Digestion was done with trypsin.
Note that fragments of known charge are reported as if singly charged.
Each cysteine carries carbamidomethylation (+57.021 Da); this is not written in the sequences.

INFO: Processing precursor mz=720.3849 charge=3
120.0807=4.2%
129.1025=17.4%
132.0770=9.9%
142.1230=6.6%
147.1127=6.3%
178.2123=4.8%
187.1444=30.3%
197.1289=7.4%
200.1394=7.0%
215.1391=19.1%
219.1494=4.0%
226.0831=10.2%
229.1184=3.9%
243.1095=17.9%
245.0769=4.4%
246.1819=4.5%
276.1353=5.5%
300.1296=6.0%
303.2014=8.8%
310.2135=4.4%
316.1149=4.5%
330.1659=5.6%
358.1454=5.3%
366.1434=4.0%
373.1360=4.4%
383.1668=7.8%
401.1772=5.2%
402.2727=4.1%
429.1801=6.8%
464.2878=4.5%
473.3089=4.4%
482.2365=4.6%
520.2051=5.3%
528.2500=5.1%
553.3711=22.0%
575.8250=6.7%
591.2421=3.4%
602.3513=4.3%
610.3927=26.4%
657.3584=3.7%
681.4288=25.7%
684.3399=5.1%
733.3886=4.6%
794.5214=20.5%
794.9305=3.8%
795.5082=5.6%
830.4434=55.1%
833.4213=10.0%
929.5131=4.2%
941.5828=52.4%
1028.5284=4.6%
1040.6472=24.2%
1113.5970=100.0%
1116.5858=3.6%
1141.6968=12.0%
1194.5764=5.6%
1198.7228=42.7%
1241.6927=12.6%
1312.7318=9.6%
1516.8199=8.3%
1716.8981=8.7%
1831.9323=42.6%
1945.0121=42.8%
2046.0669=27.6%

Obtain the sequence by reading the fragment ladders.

With a charge of 3+, the precursor at m/z 720.3849 amounts to 2158.133 Da as a neutral molecule.

Reading the y ions from the C-terminus, with water plus a proton (19.018) as the start:
y1 147.1127: +128.0949 = K
y2 246.1819: +99.0692 = V
y3 303.2014: +57.0195 = G
y4 402.2727: +99.0713 = V
y5 473.3089: +71.0362 = A
y6 602.3513: +129.0424 = E
y7 733.3886: +131.0373 = M
y8 830.4434: +97.0548 = P
y9 929.5131: +99.0697 = V
y11 1113.5970: +184.0839 = a gap that fits P + S (order open)
y12 1241.6927: +128.0957 = K
y13 1312.7318: +71.0391 = A
y15 1516.8199: +204.0881 = a gap that fits F + G (order open)
y17 1716.8981: +200.0782 = a gap that fits A + E (order open)
y18 1831.9323: +115.0342 = D
y19 1945.0121: +113.0798 = L/I
y20 2046.0669: +101.0548 = T
Intact peptide (MH+) less the final y ion: 113.07 = L/I

The steps fix LTLD<200.0782><204.0881>AK<184.0839>VPMEAVGVK, where a mass stands for residues that they leave open. L stands for leucine or isoleucine, which have the same mass.

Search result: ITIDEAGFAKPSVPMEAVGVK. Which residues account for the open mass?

EA weighs 200.080, for the gap of 200.0782.
GF weighs 204.090, for the gap of 204.0881.
PS weighs 184.085, for the gap of 184.0839.
Calculated mass 2158.134 Da; observed 2158.133 Da.

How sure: 99%
Fragment assignments: y1 at 147.11, y2 at 246.18, y3 at 303.20, y4 at 402.27, y5 at 473.31, y6 at 602.35, y7 at 733.39, y8 at 830.44, y9 at 929.51, y11 at 1113.60, y12 at 1241.69, y13 at 1312.73, y15 at 1516.82, y17 at 1716.90, y18 at 1831.93, y19 at 1945.01, y20 at 2046.07, b2 at 215.14, y1-H2O at 129.10, b2-H2O at 197.13, b3-H2O at 310.21, a2 at 187.14, internal AK at 200.14, internal ID at 229.12, internal DE at 245.08, internal AGF at 276.14, internal DEA at 316.11, internal TID at 330.17, internal PME at 358.15, internal DEAG at 373.14, internal PMEA at 429.18, internal PMEAV at 528.25, Imm-F at 120.08